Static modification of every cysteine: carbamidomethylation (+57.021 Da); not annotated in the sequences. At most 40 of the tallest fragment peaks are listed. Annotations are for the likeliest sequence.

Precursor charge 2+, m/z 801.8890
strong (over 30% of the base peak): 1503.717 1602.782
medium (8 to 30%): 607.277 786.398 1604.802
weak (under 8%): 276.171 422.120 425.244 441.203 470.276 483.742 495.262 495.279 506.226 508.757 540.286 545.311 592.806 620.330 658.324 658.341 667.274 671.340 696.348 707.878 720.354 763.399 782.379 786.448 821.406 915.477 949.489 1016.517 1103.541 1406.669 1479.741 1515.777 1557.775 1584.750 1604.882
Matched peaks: [(276.171, "y(2)+ +TR"), (506.226, "y(4)+ +DD"), (607.277, "y(5)+ +T"), (720.354, "y(6)+ +I"), (821.406, "y(7)+ +T"), (1406.669, "y(12)+"), (1503.717, "y(13)+ +P"), (425.244, "b(4)+"), (782.379, "b(7)+ +DNQ"), (1602.782, "parent+"), (441.203, "internal PLDD")]
Interpretation: VPLDDNQTITDDTR
Conf.: very strong
PTMs: none; Mass error: +6.3 ppm; Bonds covered: 8 of 13; Taxon: Arabidopsis thaliana; Measured neutral mass: 1601.763 Da; Order taken from the database: L3-D4, D5-Q7, T13-R14

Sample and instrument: Taxonomy: Arabidopsis thaliana. Recorded for this sample: material: seedlings; time: 10 days; extract: anti-GFP immunoprecipitation. Protein digestion was performed with trypsin. Instrument: timsTOF Pro; fragmentation: CID.